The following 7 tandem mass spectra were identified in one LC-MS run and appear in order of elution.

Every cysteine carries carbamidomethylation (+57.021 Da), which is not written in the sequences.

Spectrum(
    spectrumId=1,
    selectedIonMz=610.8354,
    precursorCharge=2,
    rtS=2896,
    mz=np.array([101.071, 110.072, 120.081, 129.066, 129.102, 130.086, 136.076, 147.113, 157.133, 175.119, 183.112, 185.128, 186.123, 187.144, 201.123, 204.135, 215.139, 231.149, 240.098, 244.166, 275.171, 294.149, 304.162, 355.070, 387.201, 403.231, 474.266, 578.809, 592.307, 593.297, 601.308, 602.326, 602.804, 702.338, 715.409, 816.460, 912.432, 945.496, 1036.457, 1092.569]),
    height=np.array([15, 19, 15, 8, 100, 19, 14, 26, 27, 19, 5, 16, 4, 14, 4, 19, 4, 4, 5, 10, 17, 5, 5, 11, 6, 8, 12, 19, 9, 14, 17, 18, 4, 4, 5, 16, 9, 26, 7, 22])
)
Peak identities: 147.113 = y1, 204.135 = y2, 275.171 = y3, 403.231 = y4, 474.266 = y5, 602.326 = y6, 715.409 = y7, 816.460 = y8, 945.496 = y9, 1092.569 = y10, 129.102 = y1-H2O, 130.086 = y1-NH3, 186.123 = y2-H2O, 387.201 = b3-H2O, 101.071 = immonium Q, 120.081 = immonium F
Likeliest peptide: KFETLQAQAGK, 0.99
Molecular formula: C54H89N15O17 | Bonds covered: 10 of 10 | Stretches of unproven order: none

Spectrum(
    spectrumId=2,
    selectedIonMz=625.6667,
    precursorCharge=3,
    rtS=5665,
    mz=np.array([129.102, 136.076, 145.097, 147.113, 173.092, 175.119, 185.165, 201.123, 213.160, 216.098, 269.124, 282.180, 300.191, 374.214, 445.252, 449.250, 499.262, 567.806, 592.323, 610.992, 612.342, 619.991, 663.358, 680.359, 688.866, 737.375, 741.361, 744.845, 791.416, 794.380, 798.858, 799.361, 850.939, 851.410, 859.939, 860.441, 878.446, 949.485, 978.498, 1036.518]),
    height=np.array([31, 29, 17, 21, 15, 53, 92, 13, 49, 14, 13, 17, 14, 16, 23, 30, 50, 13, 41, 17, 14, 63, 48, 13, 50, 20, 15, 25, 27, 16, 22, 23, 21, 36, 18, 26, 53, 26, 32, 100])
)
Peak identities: 175.119 = y1, 374.214 = y3, 445.252 = y4, 592.323 = y5, 663.358 = y6, 791.416 = y7, 878.446 = y8, 949.485 = y9, 1036.518 = y10, 850.939 = b16++, 860.441 = y8-H2O, 619.991 = parent-NH3+++, 185.165 = internal-VL-CO, 201.123 = internal-LS, 213.160 = internal-VL, 216.098 = internal-SQ, 282.180 = internal-VLS-H2O, 300.191 = internal-VLS
Likeliest peptide: (carb)-PEQTKVLSASQAFAAQR, 0.90; or RNLDIERPTYTNLNR, 0.05
Molecular formula: C80H131N25O27 | Bonds covered: 9 of 16 | Stretches of unproven order: P1-L7, A15-Q16

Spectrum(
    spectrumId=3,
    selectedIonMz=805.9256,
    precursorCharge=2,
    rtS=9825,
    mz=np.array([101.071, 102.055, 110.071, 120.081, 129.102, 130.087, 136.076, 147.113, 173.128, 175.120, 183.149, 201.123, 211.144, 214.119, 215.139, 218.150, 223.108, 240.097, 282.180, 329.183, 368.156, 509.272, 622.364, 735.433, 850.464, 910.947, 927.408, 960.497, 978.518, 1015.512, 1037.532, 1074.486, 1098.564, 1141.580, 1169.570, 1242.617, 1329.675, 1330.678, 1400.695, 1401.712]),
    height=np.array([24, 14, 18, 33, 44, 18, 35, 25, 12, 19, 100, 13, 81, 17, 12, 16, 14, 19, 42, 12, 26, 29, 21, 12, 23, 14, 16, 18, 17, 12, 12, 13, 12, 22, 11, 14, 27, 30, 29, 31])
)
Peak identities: 147.113 = y1, 218.150 = y2, 509.272 = y4, 622.364 = y5, 735.433 = y6, 850.464 = y7, 978.518 = y8, 1141.580 = y9, 1242.617 = y10, 1329.675 = y11, 1400.695 = y12, 211.144 = b2, 282.180 = b3, 129.102 = y1-H2O, 130.087 = y1-NH3, 201.123 = y2-NH3, 329.183 = y3-NH3, 960.497 = y8-H2O, 183.149 = a2, 101.071 = immonium Q, 136.076 = immonium Y, 1330.678 = y11 13C
Likeliest peptide: PLASTYQDILYQAK, 0.99
Molecular formula: C74H115N17O23 | Bonds covered: 11 of 13 | Stretches of unproven order: P1-L2, Y11-Q12

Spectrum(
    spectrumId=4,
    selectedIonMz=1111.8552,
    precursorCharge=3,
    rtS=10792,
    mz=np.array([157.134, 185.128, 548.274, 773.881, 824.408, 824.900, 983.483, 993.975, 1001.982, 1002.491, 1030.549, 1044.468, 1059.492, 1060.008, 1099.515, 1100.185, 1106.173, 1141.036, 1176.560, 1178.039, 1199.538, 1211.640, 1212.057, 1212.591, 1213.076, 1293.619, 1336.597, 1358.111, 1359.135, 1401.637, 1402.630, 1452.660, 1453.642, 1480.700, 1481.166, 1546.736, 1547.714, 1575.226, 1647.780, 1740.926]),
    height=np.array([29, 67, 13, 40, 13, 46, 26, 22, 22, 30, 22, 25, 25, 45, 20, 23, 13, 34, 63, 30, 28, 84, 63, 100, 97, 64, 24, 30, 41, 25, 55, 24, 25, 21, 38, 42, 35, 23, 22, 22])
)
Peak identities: 983.483 = y9, 1199.538 = y11, 1336.597 = y12, 1546.736 = y14, 773.881 = y14++, 1647.780 = y15, 824.408 = y15++, 1001.982 = y18++, 1059.492 = y19++, 1141.036 = y20++, 1176.560 = y21++, 1212.057 = y22++, 1293.619 = y23++, 1358.111 = y24++, 1401.637 = y25++, 1480.700 = y27++, 185.128 = b2, 157.134 = a2, 1002.491 = y18++ 13C
Likeliest peptide: LASTGTSEYAAYDQNITPLHTDFSGSSTERI isolated at M+1, 0.85
Molecular formula: C143H218N38O54 | Bonds covered: 15 of 30 | Stretches of unproven order: L1-A2, S3-T4, G5-T6, Q14-I16, P18-L19, T21-D22, F23-I31

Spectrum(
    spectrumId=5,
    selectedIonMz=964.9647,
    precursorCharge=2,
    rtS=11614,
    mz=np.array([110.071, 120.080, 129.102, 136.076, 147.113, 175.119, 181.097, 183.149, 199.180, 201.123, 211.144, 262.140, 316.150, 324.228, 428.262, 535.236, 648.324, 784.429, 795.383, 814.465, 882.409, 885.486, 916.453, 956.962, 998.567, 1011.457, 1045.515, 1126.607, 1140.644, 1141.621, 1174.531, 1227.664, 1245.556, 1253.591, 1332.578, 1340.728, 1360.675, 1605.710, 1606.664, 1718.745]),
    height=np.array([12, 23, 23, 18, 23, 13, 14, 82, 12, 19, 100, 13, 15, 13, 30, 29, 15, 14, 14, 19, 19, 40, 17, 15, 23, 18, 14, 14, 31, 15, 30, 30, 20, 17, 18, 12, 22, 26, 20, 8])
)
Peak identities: 147.113 = y1, 262.140 = y2, 535.236 = y5, 648.324 = y6, 795.383 = y7, 882.409 = y8, 1011.457 = y9, 1174.531 = y10, 1245.556 = y11, 1332.578 = y12, 1605.710 = y15, 1718.745 = y16, 211.144 = b2, 324.228 = b3, 129.102 = y1-H2O, 183.149 = a2, 201.123 = internal-LS, 120.080 = immonium F, 136.076 = immonium Y
Likeliest peptide: PLIGSESAYESFLSADDK, 0.99
Molecular formula: C85H129N19O32 | Bonds covered: 12 of 17 | Stretches of unproven order: P1-L2, G4-E6, S14-D16

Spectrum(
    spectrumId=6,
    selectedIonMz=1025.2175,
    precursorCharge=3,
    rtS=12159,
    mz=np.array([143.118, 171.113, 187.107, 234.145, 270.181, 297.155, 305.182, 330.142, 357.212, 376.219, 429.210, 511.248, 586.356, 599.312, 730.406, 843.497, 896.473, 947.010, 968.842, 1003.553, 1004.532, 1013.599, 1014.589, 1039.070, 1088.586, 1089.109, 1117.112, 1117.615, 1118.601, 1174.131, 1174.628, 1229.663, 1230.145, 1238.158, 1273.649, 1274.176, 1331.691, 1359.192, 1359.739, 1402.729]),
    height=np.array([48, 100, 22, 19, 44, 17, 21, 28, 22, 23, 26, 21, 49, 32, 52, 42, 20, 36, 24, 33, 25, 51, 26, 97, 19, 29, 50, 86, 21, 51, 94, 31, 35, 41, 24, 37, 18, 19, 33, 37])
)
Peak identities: 234.145 = y2, 305.182 = y3, 376.219 = y4, 586.356 = y6, 730.406 = y8, 843.497 = y9, 1013.599 = y11, 896.473 = y18++, 947.010 = y19++, 1003.553 = y20++, 1039.070 = y21++, 1088.586 = y22++, 1117.112 = y23++, 1174.131 = y24++, 270.181 = internal-VAV, 330.142 = internal-SGNA, 357.212 = internal-ALTA, 1117.615 = y23++ 13C, 1174.628 = y24++ 13C
Likeliest peptide: (carb)-VVSGNARNGVALTALDQDHVAVLGSPLAASK, 0.90
Molecular formula: C131H221N41O44 | Bonds covered: 14 of 30 | Stretches of unproven order: V1-R7, A14-V20, A21-V22, G24-S25, P26-L27, S30-K31

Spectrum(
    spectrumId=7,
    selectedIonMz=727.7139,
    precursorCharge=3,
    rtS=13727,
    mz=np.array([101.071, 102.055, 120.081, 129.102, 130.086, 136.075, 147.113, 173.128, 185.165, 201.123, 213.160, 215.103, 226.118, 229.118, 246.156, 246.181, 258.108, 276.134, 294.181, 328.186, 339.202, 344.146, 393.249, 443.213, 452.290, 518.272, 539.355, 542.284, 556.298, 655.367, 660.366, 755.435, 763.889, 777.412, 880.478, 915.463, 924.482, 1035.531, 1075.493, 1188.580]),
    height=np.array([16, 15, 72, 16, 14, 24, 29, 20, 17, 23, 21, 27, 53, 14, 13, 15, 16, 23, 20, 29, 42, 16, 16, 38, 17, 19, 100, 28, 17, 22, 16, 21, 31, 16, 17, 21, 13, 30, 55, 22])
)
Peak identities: 147.113 = y1, 246.181 = y2, 173.128 = y3++, 539.355 = y5, 755.435 = y7, 915.463 = y8, 1075.493 = y9, 1188.580 = y10, 763.889 = y13++, 215.103 = b2, 328.186 = b3, 443.213 = b4, 542.284 = b5, 655.367 = b6, 880.478 = b8, 129.102 = y1-H2O, 130.086 = y1-NH3, 185.165 = internal-VL-CO, 201.123 = internal-DI-CO, 213.160 = internal-VL, 226.118 = internal-PQ, 229.118 = internal-DI, 294.181 = internal-PPV, 339.202 = internal-LPQ, 344.146 = internal-DID, 393.249 = internal-PPVV, 452.290 = internal-LPQI, 101.071 = immonium Q, 102.055 = immonium E
Likeliest peptide: VDIDVLPQIICCSEPPVVK, 0.99
Molecular formula: C96H161N23O30S2 | Bonds covered: 14 of 18 | Stretches of unproven order: V1-D2, P7-Q8, S13-E14

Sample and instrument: Source organism: Homo sapiens. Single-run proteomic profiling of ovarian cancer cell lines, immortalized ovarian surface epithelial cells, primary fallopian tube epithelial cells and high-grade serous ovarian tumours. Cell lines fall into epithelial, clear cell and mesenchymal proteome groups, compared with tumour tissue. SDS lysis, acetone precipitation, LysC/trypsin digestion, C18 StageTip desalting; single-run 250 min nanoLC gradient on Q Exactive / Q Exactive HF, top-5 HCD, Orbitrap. Sample details: material: cell line; strain: DOV13. Spectra were acquired by HCD fragmentation.